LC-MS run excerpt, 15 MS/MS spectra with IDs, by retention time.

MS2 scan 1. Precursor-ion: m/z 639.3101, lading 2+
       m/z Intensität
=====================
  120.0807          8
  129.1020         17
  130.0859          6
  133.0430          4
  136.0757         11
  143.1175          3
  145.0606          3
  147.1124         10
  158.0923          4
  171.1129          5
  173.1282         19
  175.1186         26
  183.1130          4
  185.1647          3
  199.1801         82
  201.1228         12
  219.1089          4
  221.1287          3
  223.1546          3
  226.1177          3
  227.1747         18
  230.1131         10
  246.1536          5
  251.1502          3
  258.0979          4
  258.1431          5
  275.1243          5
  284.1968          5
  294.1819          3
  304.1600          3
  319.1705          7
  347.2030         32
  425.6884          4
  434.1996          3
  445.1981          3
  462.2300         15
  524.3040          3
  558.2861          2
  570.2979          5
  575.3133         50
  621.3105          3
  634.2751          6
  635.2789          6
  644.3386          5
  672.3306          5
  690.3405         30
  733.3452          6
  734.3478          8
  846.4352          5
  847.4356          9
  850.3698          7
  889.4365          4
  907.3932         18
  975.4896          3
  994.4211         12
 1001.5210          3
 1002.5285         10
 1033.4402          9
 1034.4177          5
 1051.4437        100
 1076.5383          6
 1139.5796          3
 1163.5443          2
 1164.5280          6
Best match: IIGSGC[Carbamidomethyl]N[Deamidated]LDTAR
Estimated probability: 0.99
Assignments: 133.0430 immonium C(cam), 143.1175 internal IG-CO, 145.0606 internal GS, 158.0923 y1-NH3, 171.1129 internal IG, 175.1186 y1, 199.1801 a2, 227.1747 b2, 246.1536 y2, 258.1431 internal IGS, 284.1968 b3, 347.2030 y3, 425.6884 y7++, 445.1981 y4-NH3, 462.2300 y4, 558.2861 y5-NH3, 575.3133 y5, 672.3306 y6-H2O, 690.3405 y6, 850.3698 y7, 907.3932 y8, 994.4211 y9, 1033.4402 y10-H2O, 1034.4177 y10-NH3, 1051.4437 y10, 1164.5280 y11

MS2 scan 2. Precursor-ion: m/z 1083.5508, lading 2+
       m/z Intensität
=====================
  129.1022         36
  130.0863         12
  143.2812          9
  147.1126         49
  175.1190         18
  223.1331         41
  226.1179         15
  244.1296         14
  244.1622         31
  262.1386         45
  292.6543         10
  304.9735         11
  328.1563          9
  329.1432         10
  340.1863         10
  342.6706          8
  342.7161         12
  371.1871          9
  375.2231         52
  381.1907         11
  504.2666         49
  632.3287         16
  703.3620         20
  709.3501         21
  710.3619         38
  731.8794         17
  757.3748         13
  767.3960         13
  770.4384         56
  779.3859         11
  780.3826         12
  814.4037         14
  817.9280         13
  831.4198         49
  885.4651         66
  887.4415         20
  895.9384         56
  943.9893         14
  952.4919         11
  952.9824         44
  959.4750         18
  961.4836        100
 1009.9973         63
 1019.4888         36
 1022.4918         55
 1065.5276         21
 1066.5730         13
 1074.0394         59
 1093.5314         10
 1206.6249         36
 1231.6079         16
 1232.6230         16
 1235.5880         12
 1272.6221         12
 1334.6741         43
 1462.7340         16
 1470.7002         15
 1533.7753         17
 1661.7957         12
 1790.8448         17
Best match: KDHENRLEALQQAQEIDK with an M+1 precursor
Estimated probability: 0.99
Assignments: 129.1022 y1-H2O, 130.0863 y1-NH3, 147.1126 y1, 226.1179 b2-H2O, 244.1296 b2, 262.1386 y2, 329.1432 internal AQE, 375.2231 y3, 381.1907 b3, 504.2666 y4, 632.3287 y5, 703.3620 y6, 731.8794 b12++, 767.3960 b13++, 780.3826 b6, 814.4037 y7-NH3, 831.4198 y7, 887.4415 b15-NH3++, 895.9384 b15++, 943.9893 b16-NH3++, 952.4919 b16++, 952.9824 y16-NH3++, 959.4750 y8, 961.4836 y16++, 1009.9973 b17++, 1022.4918 b8, 1074.0394 prec-H2O++, 1093.5314 b9, 1206.6249 b10, 1272.6221 y11, 1334.6741 b11, 1462.7340 b12, 1533.7753 b13, 1790.8448 b15

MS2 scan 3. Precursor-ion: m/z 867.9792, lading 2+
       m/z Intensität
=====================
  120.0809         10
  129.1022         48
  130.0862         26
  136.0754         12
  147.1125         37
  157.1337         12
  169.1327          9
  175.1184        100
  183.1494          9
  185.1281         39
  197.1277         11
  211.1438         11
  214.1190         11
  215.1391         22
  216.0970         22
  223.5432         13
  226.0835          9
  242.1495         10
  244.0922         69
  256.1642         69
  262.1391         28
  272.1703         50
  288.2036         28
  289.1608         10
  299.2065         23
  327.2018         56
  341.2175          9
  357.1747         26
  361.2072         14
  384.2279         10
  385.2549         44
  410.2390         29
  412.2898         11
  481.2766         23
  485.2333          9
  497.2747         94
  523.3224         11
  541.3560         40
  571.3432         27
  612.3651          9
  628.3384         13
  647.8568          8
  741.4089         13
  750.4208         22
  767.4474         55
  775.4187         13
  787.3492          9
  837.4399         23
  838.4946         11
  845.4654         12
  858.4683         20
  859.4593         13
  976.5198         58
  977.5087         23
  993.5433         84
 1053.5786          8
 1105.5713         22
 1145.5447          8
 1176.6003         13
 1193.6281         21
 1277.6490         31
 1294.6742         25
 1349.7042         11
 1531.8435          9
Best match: LAAALTAEPEPERPLR with an M+1 precursor
Estimated probability: 0.99
Assignments: 157.1337 a2, 175.1184 y1, 183.1494 internal PL-CO, 185.1281 b2, 197.1277 internal LT-H2O, 211.1438 internal PL, 214.1190 internal AAA, 215.1391 internal LT, 256.1642 b3, 288.2036 y2, 299.2065 a4, 327.2018 b4, 385.2549 y3, 497.2747 y8++, 523.3224 b6-H2O, 541.3560 y4, 612.3651 b7, 741.4089 b8, 750.4208 y6-NH3, 767.4474 y6, 775.4187 y14++, 858.4683 prec-H2O++, 976.5198 y8-NH3, 993.5433 y8, 1105.5713 y9-NH3, 1176.6003 y10-NH3, 1277.6490 y11-NH3, 1294.6742 y11, 1349.7042 b13

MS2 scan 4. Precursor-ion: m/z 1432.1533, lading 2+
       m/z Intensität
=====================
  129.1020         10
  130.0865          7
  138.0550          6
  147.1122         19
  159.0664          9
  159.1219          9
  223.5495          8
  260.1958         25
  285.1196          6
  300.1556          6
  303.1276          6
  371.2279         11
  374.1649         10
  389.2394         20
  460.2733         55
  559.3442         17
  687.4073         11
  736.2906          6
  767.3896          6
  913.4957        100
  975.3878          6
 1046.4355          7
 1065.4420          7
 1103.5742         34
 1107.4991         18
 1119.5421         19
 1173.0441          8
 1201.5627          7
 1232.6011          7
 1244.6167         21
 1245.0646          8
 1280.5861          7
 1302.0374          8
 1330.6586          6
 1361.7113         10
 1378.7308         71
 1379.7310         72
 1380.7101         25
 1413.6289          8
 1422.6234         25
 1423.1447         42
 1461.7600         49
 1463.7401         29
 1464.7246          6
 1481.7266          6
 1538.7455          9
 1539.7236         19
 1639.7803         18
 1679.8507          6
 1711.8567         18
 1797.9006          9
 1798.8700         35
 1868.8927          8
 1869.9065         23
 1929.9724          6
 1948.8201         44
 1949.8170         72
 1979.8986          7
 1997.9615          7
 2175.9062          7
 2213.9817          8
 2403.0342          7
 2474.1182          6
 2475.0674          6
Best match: SSQASGMSEQ[Deamidated]ASATC[Carbamidomethyl]PPRDPEQVAELK with an M+1 precursor
Estimated probability: 0.90
Assignments: 129.1020 y1-H2O, 130.0865 y1-NH3, 147.1122 y1, 260.1958 y2, 285.1196 b3-H2O, 300.1556 internal VAE, 303.1276 b3, 371.2279 y3-H2O, 374.1649 b4, 389.2394 y3, 460.2733 y4, 559.3442 y5, 687.4073 y6, 736.2906 b8, 913.4957 y8, 975.3878 b19++, 1107.4991 y20++, 1173.0441 y21++, 1201.5627 y22++, 1245.0646 y23++, 1280.5861 y24++, 1302.0374 b25++, 1361.7113 y12-NH3, 1378.7308 y12, 1379.7310 y12 isotope, 1422.6234 prec-H2O++, 1423.1447 prec-NH3++, 1538.7455 y13, 1639.7803 y14, 1797.9006 y16, 1868.8927 y17, 1869.9065 y17 isotope, 1949.8170 b19, 1997.9615 y18, 2175.9062 b21, 2403.0342 b23

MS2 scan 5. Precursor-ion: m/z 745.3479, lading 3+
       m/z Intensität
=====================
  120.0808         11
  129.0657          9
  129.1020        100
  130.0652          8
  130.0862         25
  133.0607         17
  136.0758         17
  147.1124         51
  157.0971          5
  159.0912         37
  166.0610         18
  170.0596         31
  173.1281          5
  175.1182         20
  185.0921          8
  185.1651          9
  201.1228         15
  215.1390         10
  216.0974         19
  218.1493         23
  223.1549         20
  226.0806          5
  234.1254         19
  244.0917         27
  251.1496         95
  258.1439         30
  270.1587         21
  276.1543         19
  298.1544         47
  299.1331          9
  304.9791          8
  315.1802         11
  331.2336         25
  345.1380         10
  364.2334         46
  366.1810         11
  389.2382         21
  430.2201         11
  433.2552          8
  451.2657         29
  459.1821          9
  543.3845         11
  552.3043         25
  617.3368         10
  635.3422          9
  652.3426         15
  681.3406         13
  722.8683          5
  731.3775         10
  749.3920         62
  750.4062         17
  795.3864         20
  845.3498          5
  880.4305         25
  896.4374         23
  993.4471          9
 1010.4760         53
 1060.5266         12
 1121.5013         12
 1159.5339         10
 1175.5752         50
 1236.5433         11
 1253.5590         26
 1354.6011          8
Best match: LHISPSNMTN[Deamidated]QNTNEYLEK
Estimated probability: 0.95
Assignments: 129.1020 y1-H2O, 130.0862 y1-NH3, 136.0758 immonium Y, 147.1124 y1, 157.0971 internal SP-CO, 173.1281 internal IS-CO, 185.0921 internal SP, 201.1228 internal IS, 216.0974 internal NT, 223.1549 a2, 244.0917 internal N[Deamidated]Q, 251.1496 b2, 258.1439 y2-H2O, 276.1543 y2, 299.1331 internal PSN, 345.1380 internal TN[Deamidated]Q, 364.2334 b3, 389.2382 y3, 433.2552 b4-H2O, 451.2657 b4, 459.1821 internal TN[Deamidated]QN, 552.3043 y4, 617.3368 b6-H2O, 681.3406 y5, 731.3775 b7-H2O, 749.3920 b7, 795.3864 y6, 880.4305 b8, 896.4374 y7, 993.4471 y8-NH3, 1010.4760 y8, 1121.5013 y9-NH3, 1236.5433 y10-NH3, 1253.5590 y10, 1354.6011 y11

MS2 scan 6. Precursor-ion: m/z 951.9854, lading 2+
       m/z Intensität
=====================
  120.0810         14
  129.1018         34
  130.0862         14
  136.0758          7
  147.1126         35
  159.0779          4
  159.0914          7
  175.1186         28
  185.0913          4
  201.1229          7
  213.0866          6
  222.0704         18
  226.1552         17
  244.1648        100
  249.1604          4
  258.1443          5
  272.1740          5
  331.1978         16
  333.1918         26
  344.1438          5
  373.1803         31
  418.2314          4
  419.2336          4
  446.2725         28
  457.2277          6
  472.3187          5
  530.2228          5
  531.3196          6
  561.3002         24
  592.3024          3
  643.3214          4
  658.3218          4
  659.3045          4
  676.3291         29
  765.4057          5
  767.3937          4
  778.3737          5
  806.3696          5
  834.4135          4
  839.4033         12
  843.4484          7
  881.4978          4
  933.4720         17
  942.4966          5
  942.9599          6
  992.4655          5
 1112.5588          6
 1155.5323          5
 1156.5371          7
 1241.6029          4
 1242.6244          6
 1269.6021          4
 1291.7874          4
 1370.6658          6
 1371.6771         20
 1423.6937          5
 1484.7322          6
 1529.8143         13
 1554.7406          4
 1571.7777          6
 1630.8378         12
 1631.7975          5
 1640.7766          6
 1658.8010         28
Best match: SERPPTVLMTEELSSPK with an M+2 precursor
Estimated probability: 0.99
Assignments: 129.1018 y1-H2O, 130.0862 y1-NH3, 147.1126 y1, 226.1552 y2-H2O, 244.1648 y2, 331.1978 y3, 373.1803 b3, 418.2314 y4, 531.3196 y5, 643.3214 y6-NH3, 767.3937 b7, 1112.5588 b10, 1241.6029 b11, 1370.6658 b12, 1371.6771 b12 isotope, 1640.7766 b15-NH3

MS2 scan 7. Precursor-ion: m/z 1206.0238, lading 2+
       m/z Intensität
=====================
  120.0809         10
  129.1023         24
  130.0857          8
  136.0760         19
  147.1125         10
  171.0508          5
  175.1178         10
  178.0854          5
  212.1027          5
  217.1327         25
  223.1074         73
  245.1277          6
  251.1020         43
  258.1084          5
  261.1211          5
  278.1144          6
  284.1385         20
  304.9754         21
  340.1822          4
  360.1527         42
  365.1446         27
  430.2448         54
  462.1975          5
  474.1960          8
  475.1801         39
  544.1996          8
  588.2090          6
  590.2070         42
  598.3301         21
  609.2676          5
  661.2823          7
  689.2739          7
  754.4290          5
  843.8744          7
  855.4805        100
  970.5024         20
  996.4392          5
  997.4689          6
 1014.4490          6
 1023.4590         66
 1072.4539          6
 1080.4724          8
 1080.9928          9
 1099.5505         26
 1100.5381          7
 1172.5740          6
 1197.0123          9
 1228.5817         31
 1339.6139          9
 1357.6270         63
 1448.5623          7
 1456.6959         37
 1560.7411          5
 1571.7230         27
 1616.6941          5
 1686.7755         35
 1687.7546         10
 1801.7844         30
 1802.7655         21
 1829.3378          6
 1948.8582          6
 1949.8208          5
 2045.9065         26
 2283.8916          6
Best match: SYNPFDDDVEEEDTRPAPWK with an M+1 precursor
Estimated probability: 0.99
Assignments: 120.0809 immonium F, 129.1023 y1-H2O, 130.0857 y1-NH3, 136.0760 immonium Y, 147.1125 y1, 212.1027 internal NP, 217.1327 internal PF-CO, 223.1074 a2, 245.1277 internal PF, 251.1020 b2, 278.1144 internal YN, 284.1385 internal PW, 360.1527 internal PFD, 365.1446 b3, 430.2448 y3, 462.1975 b4, 474.1960 internal NPFD, 475.1801 internal PFDD, 590.2070 internal PFDDD, 598.3301 y5, 609.2676 b5, 689.2739 internal PFDDDV, 754.4290 y6, 843.8744 y14++, 855.4805 y7, 970.5024 y8, 1014.4490 y17-H2O++, 1023.4590 y17++, 1080.4724 y18++, 1099.5505 y9, 1197.0123 prec-NH3++, 1228.5817 y10, 1339.6139 y11-H2O, 1357.6270 y11, 1456.6959 y12, 1571.7230 y13, 1686.7755 y14, 1801.7844 y15, 1948.8582 y16, 2045.9065 y17

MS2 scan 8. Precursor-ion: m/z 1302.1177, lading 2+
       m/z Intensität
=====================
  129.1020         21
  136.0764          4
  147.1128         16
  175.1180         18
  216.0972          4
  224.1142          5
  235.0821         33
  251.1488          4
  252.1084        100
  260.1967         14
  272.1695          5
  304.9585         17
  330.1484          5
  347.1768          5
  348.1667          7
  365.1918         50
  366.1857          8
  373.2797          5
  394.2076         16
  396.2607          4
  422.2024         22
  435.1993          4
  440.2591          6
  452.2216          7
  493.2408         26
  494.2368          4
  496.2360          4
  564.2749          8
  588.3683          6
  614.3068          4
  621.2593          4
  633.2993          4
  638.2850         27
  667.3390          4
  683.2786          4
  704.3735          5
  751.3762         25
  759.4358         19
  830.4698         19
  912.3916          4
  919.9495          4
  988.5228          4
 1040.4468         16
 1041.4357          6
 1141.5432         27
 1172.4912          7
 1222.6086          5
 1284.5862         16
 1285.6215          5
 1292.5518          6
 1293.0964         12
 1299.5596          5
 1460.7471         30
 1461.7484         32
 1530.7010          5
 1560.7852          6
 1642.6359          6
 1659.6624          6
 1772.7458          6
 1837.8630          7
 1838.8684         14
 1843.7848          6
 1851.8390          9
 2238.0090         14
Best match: NHLSGEIC[Carbamidomethyl]EMQ[Deamidated]TEELAGNSQILK with an M+1 precursor
Estimated probability: 0.90
Assignments: 129.1020 y1-H2O, 147.1128 y1, 216.0972 internal SQ, 224.1142 a2, 235.0821 b2-NH3, 251.1488 internal HL, 252.1084 b2, 260.1967 y2, 347.1768 b3-H2O, 348.1667 b3-NH3, 365.1918 b3, 373.2797 y3, 435.1993 b4-NH3, 452.2216 b4, 588.3683 y5, 621.2593 b6-NH3, 638.2850 b6, 751.3762 b7, 759.4358 y7, 830.4698 y8, 1040.4468 b9, 1293.0964 prec-NH3++, 1642.6359 b14-NH3, 1659.6624 b14, 1772.7458 b15, 1843.7848 b16, 1851.8390 y16, 2238.0090 y20

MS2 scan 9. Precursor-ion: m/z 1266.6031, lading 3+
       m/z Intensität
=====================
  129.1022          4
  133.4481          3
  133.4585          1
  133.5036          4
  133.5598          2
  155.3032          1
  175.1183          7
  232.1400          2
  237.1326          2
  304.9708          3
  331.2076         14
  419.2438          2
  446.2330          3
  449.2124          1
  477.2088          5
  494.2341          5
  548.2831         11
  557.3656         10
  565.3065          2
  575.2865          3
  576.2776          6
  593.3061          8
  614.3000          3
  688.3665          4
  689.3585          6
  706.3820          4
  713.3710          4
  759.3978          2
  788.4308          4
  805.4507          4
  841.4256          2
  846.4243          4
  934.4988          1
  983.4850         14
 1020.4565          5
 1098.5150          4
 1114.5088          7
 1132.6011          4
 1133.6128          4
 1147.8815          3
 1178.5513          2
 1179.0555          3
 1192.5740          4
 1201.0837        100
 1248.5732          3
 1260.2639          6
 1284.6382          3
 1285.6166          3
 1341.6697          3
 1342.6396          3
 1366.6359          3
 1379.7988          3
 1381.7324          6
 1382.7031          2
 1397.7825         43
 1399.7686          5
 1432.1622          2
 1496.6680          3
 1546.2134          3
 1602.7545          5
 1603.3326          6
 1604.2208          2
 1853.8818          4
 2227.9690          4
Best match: QLDHVLVEMGYGVKPGEQSSTEQSVDHSALEDVGR with an M+1 precursor
Estimated probability: 0.99
Assignments: 175.1183 y1, 232.1400 y2, 331.2076 y3, 446.2330 y4, 477.2088 b4-NH3, 494.2341 b4, 565.3065 a5, 575.2865 y5, 576.2776 b5-NH3, 593.3061 b5, 688.3665 y6, 689.3585 b6-NH3, 706.3820 b6, 759.3978 y7, 788.4308 b7-NH3, 805.4507 b7, 846.4243 y8, 934.4988 b8, 983.4850 y9, 1098.5150 y10, 1114.5088 y21++, 1178.5513 y22++, 1179.0555 y22++ isotope, 1248.5732 b23-NH3++, 1260.2639 prec-H2O+++, 1285.6166 b11, 1342.6396 b12, 1366.6359 y26++, 1432.1622 y27++, 1496.6680 y28++, 1546.2134 y29++, 1602.7545 y30++, 2227.9690 y21

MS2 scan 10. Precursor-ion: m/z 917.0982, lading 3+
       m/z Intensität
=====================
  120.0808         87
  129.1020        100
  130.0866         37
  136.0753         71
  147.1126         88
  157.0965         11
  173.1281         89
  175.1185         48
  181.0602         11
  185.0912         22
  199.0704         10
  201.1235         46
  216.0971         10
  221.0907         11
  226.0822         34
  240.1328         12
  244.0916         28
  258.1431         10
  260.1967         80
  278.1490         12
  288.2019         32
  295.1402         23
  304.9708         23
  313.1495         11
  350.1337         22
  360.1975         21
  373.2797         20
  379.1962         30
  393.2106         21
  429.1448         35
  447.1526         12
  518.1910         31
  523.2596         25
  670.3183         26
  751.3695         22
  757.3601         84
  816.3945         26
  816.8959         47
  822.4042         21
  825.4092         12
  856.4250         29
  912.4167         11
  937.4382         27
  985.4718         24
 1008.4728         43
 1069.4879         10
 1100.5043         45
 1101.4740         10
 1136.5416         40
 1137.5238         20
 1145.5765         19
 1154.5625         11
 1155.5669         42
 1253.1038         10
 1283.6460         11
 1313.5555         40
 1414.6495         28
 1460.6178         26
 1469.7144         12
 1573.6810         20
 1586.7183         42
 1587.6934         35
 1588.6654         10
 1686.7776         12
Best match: ENPSQGLISHVGN[Deamidated]GGSIDEVSFYANR with an M+1 precursor
Estimated probability: 0.90
Assignments: 120.0808 immonium F, 136.0753 immonium Y, 175.1185 y1, 216.0971 a2, 226.0822 b2-H2O, 240.1328 internal GSI-H2O, 244.0916 b2, 258.1431 internal GSI, 313.1495 a3, 360.1975 y3, 523.2596 y4, 670.3183 y5, 757.3601 y6, 816.3945 b17-NH3++, 816.8959 b17-NH3++ isotope, 822.4042 b8-NH3, 856.4250 y7, 985.4718 y8, 1100.5043 y9, 1253.1038 y24++, 1414.6495 y13, 1586.7183 y15

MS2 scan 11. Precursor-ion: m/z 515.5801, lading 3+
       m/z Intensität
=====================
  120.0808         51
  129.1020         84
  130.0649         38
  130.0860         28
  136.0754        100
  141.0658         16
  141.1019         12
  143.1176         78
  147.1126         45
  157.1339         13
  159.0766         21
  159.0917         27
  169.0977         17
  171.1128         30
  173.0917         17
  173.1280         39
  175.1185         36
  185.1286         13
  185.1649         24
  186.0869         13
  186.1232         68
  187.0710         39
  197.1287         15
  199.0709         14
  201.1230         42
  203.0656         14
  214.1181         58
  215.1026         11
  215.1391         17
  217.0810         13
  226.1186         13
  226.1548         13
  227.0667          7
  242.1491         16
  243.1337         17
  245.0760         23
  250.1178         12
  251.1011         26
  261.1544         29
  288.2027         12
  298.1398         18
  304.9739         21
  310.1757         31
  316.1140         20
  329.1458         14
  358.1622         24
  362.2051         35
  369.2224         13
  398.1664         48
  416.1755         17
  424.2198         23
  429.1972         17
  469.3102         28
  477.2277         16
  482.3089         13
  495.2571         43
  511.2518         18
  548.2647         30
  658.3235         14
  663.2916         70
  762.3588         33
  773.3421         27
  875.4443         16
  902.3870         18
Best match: NVDSILEDYANYK with an M+1 precursor
Estimated probability: 0.99
Assignments: 129.1020 y1-H2O, 130.0860 y1-NH3, 136.0754 immonium Y, 147.1126 y1, 186.1232 a2, 214.1181 b2, 310.1757 y2, 329.1458 b3, 358.1622 internal LED, 398.1664 b4-H2O, 416.1755 b4, 424.2198 y3, 495.2571 y4, 511.2518 b5-H2O, 658.3235 y5, 773.3421 y6, 902.3870 y7

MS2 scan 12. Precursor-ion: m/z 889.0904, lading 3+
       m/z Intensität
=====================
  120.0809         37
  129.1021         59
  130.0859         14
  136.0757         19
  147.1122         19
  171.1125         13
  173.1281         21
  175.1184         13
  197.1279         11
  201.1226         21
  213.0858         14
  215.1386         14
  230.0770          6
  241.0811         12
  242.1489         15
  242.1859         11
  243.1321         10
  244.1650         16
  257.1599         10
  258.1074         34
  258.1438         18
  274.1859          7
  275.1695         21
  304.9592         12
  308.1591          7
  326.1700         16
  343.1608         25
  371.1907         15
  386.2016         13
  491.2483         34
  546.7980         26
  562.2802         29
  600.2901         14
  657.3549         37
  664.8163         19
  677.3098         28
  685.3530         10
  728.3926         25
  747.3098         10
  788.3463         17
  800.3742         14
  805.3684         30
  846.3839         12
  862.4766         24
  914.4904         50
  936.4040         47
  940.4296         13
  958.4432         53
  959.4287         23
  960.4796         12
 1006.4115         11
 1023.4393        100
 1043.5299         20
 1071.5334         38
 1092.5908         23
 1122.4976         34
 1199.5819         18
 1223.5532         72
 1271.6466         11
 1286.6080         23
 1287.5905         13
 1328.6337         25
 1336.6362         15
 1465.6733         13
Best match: IKQDEADSALQEITVSMQDASEQK with an M+1 precursor
Estimated probability: 0.99
Assignments: 129.1021 y1-H2O, 130.0859 y1-NH3, 147.1122 y1, 173.1281 internal TV-CO, 197.1279 internal IT-H2O, 201.1226 internal TV, 215.1386 internal IT, 242.1489 internal LQ, 242.1859 b2, 243.1321 internal EI, 257.1599 y2-H2O, 258.1074 internal QE, 258.1438 y2-NH3, 275.1695 y2, 371.1907 internal LQE, 386.2016 y3-H2O, 491.2483 y4, 562.2802 y5, 600.2901 b11++, 657.3549 a6, 664.8163 b12++, 677.3098 y6, 685.3530 b6, 788.3463 y7-NH3, 800.3742 b7, 805.3684 y7, 936.4040 y8, 940.4296 b9-H2O, 958.4432 b9, 1006.4115 y9-NH3, 1023.4393 y9, 1043.5299 a10, 1071.5334 b10, 1122.4976 y10, 1199.5819 b11, 1223.5532 y11, 1328.6337 b12, 1336.6362 y12, 1465.6733 y13

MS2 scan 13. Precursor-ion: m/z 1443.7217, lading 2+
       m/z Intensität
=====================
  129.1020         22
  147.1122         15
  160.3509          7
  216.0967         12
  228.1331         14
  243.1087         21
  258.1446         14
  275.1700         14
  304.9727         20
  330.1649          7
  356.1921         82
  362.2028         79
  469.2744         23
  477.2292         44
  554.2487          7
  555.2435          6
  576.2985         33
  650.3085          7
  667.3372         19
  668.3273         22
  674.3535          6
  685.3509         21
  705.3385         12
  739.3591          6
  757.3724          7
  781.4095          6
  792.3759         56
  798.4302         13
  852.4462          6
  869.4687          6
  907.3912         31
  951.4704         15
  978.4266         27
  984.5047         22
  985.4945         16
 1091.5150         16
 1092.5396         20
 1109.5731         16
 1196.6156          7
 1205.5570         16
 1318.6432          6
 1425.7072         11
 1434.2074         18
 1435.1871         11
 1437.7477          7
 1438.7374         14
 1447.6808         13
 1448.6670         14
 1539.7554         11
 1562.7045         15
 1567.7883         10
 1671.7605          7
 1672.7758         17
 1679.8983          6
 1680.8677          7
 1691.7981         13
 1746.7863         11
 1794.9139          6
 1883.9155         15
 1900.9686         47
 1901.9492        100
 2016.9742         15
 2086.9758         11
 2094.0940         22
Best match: INQLSELADPLKDELNLADSEVDSQK with an M+2 precursor
Estimated probability: 0.98
Assignments: 129.1020 y1-H2O, 147.1122 y1, 216.0967 internal SQ, 228.1331 b2, 243.1087 internal NQ, 258.1446 y2-NH3, 275.1700 y2, 330.1649 internal LSE, 356.1921 b3, 362.2028 y3, 469.2744 b4, 477.2292 y4, 576.2985 y5, 667.3372 b6-H2O, 668.3273 b6-NH3, 685.3509 b6, 705.3385 y6, 781.4095 b7-NH3, 792.3759 y7, 798.4302 b7, 852.4462 b8-NH3, 869.4687 b8, 907.3912 y8, 978.4266 y9, 984.5047 b9, 1091.5150 y10, 1205.5570 y11, 1318.6432 y12, 1434.2074 prec-NH3++, 1437.7477 b13, 1447.6808 y13, 1562.7045 y14, 1672.7758 y15-H2O, 1679.8983 b15, 1883.9155 y17-NH3, 1900.9686 y17, 2086.9758 y19

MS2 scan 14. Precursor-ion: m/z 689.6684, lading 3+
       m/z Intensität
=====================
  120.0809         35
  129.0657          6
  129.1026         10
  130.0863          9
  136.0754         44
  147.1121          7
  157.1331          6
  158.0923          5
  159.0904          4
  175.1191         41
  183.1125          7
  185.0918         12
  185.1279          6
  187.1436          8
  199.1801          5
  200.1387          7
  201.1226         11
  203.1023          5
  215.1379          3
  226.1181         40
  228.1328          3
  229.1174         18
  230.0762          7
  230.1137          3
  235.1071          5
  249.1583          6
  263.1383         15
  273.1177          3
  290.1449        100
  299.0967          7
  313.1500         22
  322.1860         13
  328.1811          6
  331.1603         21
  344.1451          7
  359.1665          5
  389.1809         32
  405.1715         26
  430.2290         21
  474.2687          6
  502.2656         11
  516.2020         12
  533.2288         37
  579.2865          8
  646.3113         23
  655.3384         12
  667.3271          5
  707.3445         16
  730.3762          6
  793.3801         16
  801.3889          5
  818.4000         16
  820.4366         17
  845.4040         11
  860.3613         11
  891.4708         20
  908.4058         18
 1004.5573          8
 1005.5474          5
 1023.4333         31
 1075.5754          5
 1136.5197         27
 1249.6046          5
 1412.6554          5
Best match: TTQVPQYILDDFIQN[Deamidated]DR
Estimated probability: 0.99
Assignments: 120.0809 immonium F, 136.0754 immonium Y, 158.0923 y1-NH3, 175.1191 y1, 185.0918 b2-H2O, 200.1387 internal QV-CO, 201.1226 internal LD-CO, 203.1023 b2, 226.1181 internal PQ, 228.1328 internal QV, 229.1174 internal LD, 230.1137 internal TQ, 273.1177 y2-NH3, 290.1449 y2, 313.1500 b3-H2O, 331.1603 b3, 344.1451 internal LDD, 389.1809 internal PQY, 405.1715 y3, 430.2290 b4, 502.2656 internal PQYI, 516.2020 y4-NH3, 533.2288 y4, 646.3113 y5, 655.3384 b6, 730.3762 internal PQYILD, 793.3801 y6, 818.4000 b7, 908.4058 y7, 1023.4333 y8, 1136.5197 y9, 1249.6046 y10, 1412.6554 y11

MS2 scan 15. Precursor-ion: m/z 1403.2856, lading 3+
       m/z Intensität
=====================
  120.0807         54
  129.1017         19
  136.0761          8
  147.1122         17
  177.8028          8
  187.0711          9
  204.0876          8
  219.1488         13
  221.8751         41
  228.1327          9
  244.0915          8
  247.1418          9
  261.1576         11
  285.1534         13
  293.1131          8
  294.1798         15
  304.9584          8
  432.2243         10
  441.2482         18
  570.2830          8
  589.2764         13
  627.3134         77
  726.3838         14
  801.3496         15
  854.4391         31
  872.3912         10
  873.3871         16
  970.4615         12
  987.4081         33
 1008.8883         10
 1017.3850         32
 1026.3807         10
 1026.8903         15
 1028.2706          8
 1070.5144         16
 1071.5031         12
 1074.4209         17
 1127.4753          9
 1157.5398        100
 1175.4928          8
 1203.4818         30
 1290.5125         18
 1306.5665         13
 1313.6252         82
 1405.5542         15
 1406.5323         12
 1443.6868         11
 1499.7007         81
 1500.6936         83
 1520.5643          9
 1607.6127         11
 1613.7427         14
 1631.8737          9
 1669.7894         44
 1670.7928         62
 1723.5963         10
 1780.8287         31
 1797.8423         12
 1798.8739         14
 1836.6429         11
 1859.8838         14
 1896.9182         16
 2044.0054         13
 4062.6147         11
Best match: DYGPRPDADSESDN[Deamidated]SDNNTIFVQGLGEGVSTDQVGEFFK
Estimated probability: 0.85
Assignments: 120.0807 immonium F, 129.1017 y1-H2O, 136.0761 immonium Y, 147.1122 y1, 187.0711 internal DA, 219.1488 internal FV-CO, 228.1327 internal VQ, 244.0915 internal DQ, 247.1418 internal FV, 261.1576 internal IF, 285.1534 internal VQG, 294.1798 y2, 432.2243 internal FVQG, 441.2482 y3, 570.2830 y4, 589.2764 b5, 627.3134 y5, 726.3838 y6, 801.3496 b7, 854.4391 y7, 872.3912 b8, 987.4081 b9, 1017.3850 b19-H2O++, 1026.3807 b19++, 1026.8903 b19++ isotope, 1070.5144 y9, 1074.4209 b20-NH3++, 1157.5398 y10, 1175.4928 a11, 1203.4818 b11, 1290.5125 b12, 1313.6252 y12, 1405.5542 b13, 1499.7007 y14, 1500.6936 y14 isotope, 1520.5643 b14, 1607.6127 b15, 1669.7894 y16, 1670.7928 y16 isotope, 1780.8287 y17-NH3, 1797.8423 y17, 1836.6429 b17, 1896.9182 y18, 2044.0054 y19

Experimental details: Biological source: Mus musculus. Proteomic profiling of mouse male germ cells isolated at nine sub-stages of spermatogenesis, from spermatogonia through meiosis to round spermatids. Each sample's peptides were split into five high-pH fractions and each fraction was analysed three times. Sample conditions: material: male germ cells; time: round spermatids; fraction: fraction 1. enzyme=trypsin. Instrument and fragmentation method: Q Exactive HF, HCD.